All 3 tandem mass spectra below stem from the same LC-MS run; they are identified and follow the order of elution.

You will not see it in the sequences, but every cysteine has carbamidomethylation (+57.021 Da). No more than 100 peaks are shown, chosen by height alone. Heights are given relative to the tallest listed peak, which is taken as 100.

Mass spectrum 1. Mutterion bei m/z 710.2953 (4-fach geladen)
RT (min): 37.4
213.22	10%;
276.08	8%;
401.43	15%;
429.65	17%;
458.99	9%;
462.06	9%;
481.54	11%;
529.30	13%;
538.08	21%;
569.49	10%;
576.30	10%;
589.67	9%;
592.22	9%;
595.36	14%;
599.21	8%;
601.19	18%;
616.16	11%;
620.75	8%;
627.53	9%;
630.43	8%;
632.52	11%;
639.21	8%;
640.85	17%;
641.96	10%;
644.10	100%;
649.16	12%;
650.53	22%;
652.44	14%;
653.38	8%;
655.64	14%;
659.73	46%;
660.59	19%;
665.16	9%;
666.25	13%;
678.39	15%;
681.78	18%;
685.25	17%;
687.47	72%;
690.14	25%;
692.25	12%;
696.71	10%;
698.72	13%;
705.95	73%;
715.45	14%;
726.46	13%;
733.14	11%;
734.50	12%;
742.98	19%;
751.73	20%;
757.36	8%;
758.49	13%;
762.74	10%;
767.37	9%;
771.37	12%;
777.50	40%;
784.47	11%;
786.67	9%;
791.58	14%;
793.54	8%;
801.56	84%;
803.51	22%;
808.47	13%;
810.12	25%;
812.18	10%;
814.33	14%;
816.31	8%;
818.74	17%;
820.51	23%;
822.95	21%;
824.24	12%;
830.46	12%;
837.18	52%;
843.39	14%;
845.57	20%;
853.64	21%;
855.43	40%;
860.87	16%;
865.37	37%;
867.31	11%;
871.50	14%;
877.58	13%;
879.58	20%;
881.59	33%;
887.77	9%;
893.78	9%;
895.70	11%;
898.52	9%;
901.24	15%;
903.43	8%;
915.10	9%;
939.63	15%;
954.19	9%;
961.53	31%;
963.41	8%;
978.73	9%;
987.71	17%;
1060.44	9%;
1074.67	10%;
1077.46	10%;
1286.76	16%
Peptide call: CDGEKDCPDGSDESPDICPQSKVSR (near certain)
Modifications: only the fixed ones | Bonds covered: 10 of 24 | Measured neutral mass: 2837.152 Da
Interpreted peaks: {"276.08": "b2", "462.06": "b4", "576.30": "y5", "644.10": "y11²⁺", "659.73": "b12-H2O²⁺", "687.47": "y12²⁺", "705.95": "parent-H2O⁴⁺", "801.56": "y7", "816.31": "b15-H2O²⁺", "855.43": "y23³⁺", "865.37": "b7", "881.59": "y16²⁺", "961.53": "y8", "987.71": "y18²⁺", "1060.44": "b9-NH3", "1074.67": "y9", "1077.46": "b9", "1286.76": "y11"}

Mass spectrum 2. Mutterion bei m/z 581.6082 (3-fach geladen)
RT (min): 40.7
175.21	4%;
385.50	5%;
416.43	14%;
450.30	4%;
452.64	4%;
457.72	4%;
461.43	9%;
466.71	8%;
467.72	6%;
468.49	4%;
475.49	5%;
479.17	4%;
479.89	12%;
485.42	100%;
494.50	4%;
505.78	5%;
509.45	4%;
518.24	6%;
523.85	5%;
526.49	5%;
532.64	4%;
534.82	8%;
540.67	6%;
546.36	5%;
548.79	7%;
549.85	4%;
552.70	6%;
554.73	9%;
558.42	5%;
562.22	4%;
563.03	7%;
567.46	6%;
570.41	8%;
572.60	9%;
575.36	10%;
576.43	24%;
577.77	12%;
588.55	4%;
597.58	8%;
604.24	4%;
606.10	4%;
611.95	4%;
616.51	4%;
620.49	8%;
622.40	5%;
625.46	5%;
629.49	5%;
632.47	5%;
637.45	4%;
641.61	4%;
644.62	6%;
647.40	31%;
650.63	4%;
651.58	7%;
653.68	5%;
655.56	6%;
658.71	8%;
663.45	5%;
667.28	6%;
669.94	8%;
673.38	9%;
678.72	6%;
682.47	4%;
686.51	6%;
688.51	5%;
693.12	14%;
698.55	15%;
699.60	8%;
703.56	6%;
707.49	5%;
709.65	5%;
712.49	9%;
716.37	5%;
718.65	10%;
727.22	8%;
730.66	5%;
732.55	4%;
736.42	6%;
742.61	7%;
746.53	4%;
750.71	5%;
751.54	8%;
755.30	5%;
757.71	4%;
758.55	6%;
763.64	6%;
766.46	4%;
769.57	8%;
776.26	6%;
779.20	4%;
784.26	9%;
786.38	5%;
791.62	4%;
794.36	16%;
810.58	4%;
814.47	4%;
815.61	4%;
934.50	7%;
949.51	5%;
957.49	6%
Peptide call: KSKCPANYFACPSGR (near certain)
Modifications: only the fixed ones | Bonds covered: 7 of 14 | Measured neutral mass: 1741.803 Da
Interpreted peaks: {"175.21": "y1", "416.43": "y4", "575.36": "b10-H2O²⁺", "576.43": "y5", "620.49": "y11²⁺", "647.40": "y6", "794.36": "y7", "949.51": "b8", "957.49": "y8"}

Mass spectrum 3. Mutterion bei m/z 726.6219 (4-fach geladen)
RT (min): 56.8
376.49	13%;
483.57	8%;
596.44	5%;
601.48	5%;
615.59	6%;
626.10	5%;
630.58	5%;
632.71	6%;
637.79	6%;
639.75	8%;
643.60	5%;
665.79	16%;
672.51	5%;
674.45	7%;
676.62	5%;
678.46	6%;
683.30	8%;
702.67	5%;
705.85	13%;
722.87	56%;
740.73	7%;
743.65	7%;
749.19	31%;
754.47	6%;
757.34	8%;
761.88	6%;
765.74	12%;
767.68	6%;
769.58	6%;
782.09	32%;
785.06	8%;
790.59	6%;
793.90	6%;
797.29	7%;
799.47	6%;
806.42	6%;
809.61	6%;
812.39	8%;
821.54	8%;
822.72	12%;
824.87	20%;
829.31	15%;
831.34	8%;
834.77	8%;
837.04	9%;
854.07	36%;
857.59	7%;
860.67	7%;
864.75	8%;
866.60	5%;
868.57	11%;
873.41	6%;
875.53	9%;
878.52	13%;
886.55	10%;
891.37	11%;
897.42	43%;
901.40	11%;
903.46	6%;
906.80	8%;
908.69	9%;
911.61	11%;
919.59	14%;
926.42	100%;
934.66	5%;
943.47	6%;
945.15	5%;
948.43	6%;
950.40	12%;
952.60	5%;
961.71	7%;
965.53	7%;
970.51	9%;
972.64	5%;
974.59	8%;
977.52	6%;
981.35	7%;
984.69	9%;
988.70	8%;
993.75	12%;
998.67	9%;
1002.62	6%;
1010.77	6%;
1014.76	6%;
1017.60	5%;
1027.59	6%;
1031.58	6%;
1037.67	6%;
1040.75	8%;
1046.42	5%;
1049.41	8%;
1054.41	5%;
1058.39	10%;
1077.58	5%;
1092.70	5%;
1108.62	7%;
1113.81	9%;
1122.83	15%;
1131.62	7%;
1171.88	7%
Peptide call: KSESEVEEAAAIIAQRPENPREFFR (near certain)
Modifications: none | Bonds covered: 9 of 24 | Measured neutral mass: 2902.458 Da
Interpreted peaks: {"705.85": "b14-H2O²⁺ or y18³⁺", "749.19": "y19³⁺", "754.47": "y5", "782.09": "y20³⁺", "824.87": "y21³⁺", "854.07": "y22³⁺", "901.40": "b8-NH3", "965.53": "y7", "984.69": "y17-H2O²⁺", "993.75": "y17²⁺", "1058.39": "y18²⁺", "1122.83": "y19²⁺", "1131.62": "b11"}

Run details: Sampled organism(s): Pogona vitticeps. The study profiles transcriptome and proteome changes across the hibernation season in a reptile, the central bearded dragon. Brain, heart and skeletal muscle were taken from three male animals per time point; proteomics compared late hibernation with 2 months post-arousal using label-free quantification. Proteolytic enzyme: trypsin. Instrument used: Orbitrap Fusion Lumos. Expect fragment mass errors of up to 0.5 m/z.